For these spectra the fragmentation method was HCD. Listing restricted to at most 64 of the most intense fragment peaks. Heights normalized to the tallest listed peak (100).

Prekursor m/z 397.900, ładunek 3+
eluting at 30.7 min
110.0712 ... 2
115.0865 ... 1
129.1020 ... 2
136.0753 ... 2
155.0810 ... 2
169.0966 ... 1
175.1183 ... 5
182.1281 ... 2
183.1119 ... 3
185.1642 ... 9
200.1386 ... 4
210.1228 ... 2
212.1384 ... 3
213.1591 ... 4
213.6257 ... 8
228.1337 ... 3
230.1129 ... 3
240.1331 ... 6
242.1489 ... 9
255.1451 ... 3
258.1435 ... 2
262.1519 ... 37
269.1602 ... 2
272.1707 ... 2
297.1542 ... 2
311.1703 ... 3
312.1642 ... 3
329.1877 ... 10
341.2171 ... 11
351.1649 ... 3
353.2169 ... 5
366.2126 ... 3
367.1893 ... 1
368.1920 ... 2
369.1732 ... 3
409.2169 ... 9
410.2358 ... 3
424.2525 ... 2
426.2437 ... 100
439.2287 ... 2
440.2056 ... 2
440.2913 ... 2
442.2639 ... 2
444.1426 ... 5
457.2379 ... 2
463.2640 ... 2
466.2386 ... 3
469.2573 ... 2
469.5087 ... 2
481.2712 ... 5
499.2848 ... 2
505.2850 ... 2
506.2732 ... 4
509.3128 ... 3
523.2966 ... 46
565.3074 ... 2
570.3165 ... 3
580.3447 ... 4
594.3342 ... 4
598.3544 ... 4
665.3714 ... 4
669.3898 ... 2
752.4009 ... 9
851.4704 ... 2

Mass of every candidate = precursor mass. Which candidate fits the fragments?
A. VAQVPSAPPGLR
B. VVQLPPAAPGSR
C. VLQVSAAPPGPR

Option C.

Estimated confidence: secure, 99%
Peaks accounted for: internal PG (155.0810) | internal AP (169.0966) | y1 (175.1183) | a2 (185.1642) | internal QV-CO (200.1386) | b2 (213.1591) | y4++ (213.6257) | internal QV (228.1337) | internal SAA (230.1129) | internal AAP (240.1331) | internal LQ (242.1489) | y2-NH3 (255.1451) | internal VSA (258.1435) | y5++ (262.1519) | y2 (272.1707) | y3-NH3 (312.1642) | b3 (341.2171) | y8-NH3++ (368.1920) | y4-NH3 (409.2169) | y4 (426.2437) | y5-NH3 (506.2732) | y5 (523.2966) | b6-H2O (580.3447) | y6 (594.3342) | b6 (598.3544) | y7 (665.3714) | b7 (669.3898) | y8 (752.4009) | y9 (851.4704)